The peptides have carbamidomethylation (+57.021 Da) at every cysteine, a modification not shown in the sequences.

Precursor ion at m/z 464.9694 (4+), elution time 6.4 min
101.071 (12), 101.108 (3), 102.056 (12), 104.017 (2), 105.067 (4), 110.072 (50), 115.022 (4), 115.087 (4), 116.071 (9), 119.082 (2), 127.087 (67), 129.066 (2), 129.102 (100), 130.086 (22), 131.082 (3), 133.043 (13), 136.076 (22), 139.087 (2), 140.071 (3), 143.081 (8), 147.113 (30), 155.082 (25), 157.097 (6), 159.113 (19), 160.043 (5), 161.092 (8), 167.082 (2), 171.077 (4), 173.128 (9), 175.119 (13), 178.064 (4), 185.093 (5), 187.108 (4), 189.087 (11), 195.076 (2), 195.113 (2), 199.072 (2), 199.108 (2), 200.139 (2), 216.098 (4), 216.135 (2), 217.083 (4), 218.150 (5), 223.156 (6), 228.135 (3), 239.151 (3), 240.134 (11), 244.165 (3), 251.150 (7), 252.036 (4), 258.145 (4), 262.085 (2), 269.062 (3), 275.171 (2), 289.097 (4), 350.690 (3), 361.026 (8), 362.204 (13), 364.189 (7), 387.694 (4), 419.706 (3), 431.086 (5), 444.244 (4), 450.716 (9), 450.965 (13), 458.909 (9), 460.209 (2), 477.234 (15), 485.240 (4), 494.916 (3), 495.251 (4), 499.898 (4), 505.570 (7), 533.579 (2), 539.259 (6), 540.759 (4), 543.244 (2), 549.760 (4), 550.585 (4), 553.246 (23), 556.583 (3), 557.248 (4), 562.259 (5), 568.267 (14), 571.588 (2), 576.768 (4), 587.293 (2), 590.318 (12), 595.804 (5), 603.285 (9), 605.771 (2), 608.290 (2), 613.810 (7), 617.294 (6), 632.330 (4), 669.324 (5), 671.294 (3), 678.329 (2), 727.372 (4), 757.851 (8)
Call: GPSTCQKENQHLDSQK [99%]
Elemental formula: C74H121N25O29S | Monoisotopic mass: 1855.8483 Da | Mass error: +0.1 ppm | Explained intensity: 57% | From protein: A-kinase anchor protein 4 (AKAP4, Q5JQC9) | Position in protein: 608-623 | Observed mass: 1855.848 Da | Residues whose order the peaks leave open: C5-Q6, N9-Q10
What each peak is: 147.113 [y1]; 275.171 [y2]; 362.204 [y3]; 477.234 [y4]; 590.318 [y5]; 727.372 [y6]; 364.189 [y6²⁺]; 485.240 [y8²⁺]; 549.760 [y9²⁺]; 613.810 [y10²⁺]; 757.851 [y12²⁺]; 505.570 [y12³⁺]; 539.259 [y13³⁺]; 568.267 [y14³⁺]; 450.716 [y15⁴⁺]; 155.082 [b2]; 129.102 [y1-H2O]; 130.086 [y1-NH3]; 258.145 [y2-NH3]; 460.209 [y4-NH3]; 419.706 [y7-NH3²⁺]; 540.759 [y9-H2O²⁺]; 669.324 [y11-NH3²⁺]; 127.087 [a2]; 101.071 [Imm-Q]; 101.108 [Imm-K]; 102.056 [Imm-E]; 110.072 [Imm-H]; 133.043 [Imm-C(cam)]; 450.965 [y15⁴⁺ 13C]

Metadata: Taxonomy: Homo sapiens. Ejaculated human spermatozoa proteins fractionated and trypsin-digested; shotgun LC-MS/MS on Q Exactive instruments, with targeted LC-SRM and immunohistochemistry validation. Sample conditions: material: ejaculated spermatozoa. The peptide ions were fragmented by HCD.